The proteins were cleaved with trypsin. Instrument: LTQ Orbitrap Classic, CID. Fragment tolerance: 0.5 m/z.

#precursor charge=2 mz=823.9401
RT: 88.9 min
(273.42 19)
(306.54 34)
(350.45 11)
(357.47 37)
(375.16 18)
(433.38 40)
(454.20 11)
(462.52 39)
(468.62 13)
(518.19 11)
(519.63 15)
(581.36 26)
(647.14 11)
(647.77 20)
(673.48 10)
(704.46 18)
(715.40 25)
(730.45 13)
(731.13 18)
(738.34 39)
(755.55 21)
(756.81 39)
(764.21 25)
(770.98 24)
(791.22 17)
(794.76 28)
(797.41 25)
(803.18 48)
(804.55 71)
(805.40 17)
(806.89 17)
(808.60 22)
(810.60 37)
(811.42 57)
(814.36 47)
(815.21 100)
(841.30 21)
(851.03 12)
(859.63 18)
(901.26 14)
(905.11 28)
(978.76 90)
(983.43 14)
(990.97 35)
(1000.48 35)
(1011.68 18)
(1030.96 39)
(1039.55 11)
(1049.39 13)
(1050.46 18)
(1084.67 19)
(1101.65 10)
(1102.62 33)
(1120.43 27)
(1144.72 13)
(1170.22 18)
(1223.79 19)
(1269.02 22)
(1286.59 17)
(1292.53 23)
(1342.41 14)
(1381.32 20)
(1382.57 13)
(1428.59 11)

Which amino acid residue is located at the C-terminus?
Lysine (K).

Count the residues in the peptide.
It contains 17 residues.

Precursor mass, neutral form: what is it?
Result 1645.866 Da; calc: (m/z − 1.00728) × 2.

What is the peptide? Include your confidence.
LNEVAAATMVGGATLTK [high, 99%]

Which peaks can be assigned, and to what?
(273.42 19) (?)
(306.54 34) (?)
(350.45 11) (?)
(357.47 37) (b3)
(375.16 18) (?)
(433.38 40) (?)
(454.20 11) (?)
(462.52 39) (y4)
(468.62 13) (?)
(518.19 11) (?)
(519.63 15) (?)
(581.36 26) (b6-NH3)
(647.14 11) (?)
(647.77 20) (y7)
(673.48 10) (?)
(704.46 18) (?)
(715.40 25) (?)
(730.45 13) (?)
(731.13 18) (?)
(738.34 39) (?)
(755.55 21) (?)
(756.81 39) (?)
(764.21 25) (?)
(770.98 24) (?)
(791.22 17) (?)
(794.76 28) (?)
(797.41 25) (?)
(803.18 48) (?)
(804.55 71) (?)
(805.40 17) (?)
(806.89 17) (?)
(808.60 22) (?)
(810.60 37) (?)
(811.42 57) (?)
(814.36 47) (?)
(815.21 100) (precursor-H2O++)
(841.30 21) (?)
(851.03 12) (?)
(859.63 18) (y9-H2O)
(901.26 14) (?)
(905.11 28) (?)
(978.76 90) (y10)
(983.43 14) (?)
(990.97 35) (?)
(1000.48 35) (b10)
(1011.68 18) (?)
(1030.96 39) (?)
(1039.55 11) (?)
(1049.39 13) (?)
(1050.46 18) (?)
(1084.67 19) (?)
(1101.65 10) (?)
(1102.62 33) (?)
(1120.43 27) (?)
(1144.72 13) (?)
(1170.22 18) (?)
(1223.79 19) (?)
(1269.02 22) (?)
(1286.59 17) (?)
(1292.53 23) (?)
(1342.41 14) (?)
(1381.32 20) (?)
(1382.57 13) (?)
(1428.59 11) (?)

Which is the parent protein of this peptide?
Malate dehydrogenase (mdh, Q8A0W0), residues 204 to 220.

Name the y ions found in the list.
y4, y7 and y10.